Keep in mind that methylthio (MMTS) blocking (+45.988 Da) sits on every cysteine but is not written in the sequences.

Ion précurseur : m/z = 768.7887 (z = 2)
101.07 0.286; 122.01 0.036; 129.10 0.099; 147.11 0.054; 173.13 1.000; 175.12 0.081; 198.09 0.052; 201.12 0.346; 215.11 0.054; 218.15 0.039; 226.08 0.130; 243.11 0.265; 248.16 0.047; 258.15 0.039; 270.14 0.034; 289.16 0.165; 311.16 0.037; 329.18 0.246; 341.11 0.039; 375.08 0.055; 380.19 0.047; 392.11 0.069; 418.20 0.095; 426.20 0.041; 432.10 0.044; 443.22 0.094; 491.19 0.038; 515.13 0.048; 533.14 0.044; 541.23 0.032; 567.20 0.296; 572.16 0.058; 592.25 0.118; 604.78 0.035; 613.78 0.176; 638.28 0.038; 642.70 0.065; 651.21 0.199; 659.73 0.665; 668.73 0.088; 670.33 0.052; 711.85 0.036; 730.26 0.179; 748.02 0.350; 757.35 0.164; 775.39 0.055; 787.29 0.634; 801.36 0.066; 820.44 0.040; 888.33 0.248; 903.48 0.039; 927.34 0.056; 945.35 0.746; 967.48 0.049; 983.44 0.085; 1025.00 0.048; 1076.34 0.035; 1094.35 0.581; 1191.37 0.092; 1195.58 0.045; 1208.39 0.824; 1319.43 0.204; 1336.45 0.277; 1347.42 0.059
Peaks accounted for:
175.12 → y1 +R
289.16 → y2 +N
418.20 → y3 +E
567.20 → y4 +C
730.26 → y5 +Y
787.29 → y6 +G
888.33 → y7 +T
945.35 → y8 +G
1094.35 → y9 +C
1208.39 → y10 +N
1336.45 → y11 +Q
668.73 → y11 2+
201.12 → b2 +SI
329.18 → b3 +Q
443.22 → b4 +N
927.34 → y8-H2O
1076.34 → y9-H2O
1191.37 → y10-NH3
1319.43 → y11-NH3
659.73 → y11-H2O 2+
426.20 → b4-NH3
173.13 → a2
243.11 → internal QN
101.07 → immonium Q
Peptide: SIQNCGTGYCENR (almost certain, 99%)
Mods: only the fixed ones
Molecular formula: C58H93N19O22S4
Mass error: +0.2 ppm
Cleavages seen: 11 of 12
Residues whose order the peaks leave open: S1-I2

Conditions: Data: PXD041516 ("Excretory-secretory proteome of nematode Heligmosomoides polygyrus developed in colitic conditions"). Derived from Heligmosomoides polygyrus bakeri. The proteins were cleaved with trypsin. Note that the instrument was LTQ Orbitrap Elite.